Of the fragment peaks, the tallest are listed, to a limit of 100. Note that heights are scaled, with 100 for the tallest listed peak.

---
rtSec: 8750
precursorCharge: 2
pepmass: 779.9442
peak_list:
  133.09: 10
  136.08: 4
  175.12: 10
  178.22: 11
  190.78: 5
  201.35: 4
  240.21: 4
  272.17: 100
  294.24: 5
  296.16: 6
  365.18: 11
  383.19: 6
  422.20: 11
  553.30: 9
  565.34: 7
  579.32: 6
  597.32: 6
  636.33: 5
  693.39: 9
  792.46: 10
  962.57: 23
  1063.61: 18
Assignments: 565.34 -> y(5) | 693.39 -> y(6) | 792.46 -> y(7) | 962.57 -> y(9) | 1063.61 -> y(10) | 296.16 -> b(3) | 383.19 -> b(4) | 597.32 -> b(6) | 365.18 -> b(4)-H2O | 579.32 -> b(6)-H2O | 636.33 -> b(7)-H2O
ID: (pyro)-QIASLTGLVQSALFK
Estimated probability: 99%
PTMs: cyclisation to pyroglutamate on the N-terminus
Theoretical neutral mass: 1557.8766 Da
Error: -1.8 ppm
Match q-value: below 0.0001
Species: Homo sapiens
Residues whose order the peaks leave open: Q1-A3, G7-L8, S11-K15

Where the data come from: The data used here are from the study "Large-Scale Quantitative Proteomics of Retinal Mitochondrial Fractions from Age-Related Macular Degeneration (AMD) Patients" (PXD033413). Source species: Homo sapiens. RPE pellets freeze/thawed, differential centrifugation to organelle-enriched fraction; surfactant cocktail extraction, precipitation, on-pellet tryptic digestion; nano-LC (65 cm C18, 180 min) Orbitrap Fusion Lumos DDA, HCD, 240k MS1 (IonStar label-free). The proteins had been digested by trypsin. The data come from Orbitrap Fusion Lumos.